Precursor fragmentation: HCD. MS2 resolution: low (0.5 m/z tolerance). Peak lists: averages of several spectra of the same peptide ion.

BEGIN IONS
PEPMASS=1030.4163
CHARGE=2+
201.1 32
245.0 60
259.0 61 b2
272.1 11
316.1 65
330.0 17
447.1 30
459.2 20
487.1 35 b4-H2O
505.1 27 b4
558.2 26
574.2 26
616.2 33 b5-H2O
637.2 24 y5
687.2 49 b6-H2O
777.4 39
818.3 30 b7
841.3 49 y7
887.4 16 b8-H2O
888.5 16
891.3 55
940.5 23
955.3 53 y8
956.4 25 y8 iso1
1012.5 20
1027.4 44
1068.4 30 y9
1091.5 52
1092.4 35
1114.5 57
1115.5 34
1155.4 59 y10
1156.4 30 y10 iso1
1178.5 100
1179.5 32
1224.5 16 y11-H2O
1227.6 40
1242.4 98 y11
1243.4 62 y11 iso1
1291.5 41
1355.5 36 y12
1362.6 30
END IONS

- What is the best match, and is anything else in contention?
  EEMDEALSSLNGM(+15.99)EM(+15.99)EGR - confident

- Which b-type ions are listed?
  b2, b4 and b7.

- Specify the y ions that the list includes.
  y5, y7, y8, y9, y10, y11 and y12.

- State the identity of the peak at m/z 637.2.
  Peak at m/z 637.2, assigned y5: the last 5 residues (EMEGR), charge 1+.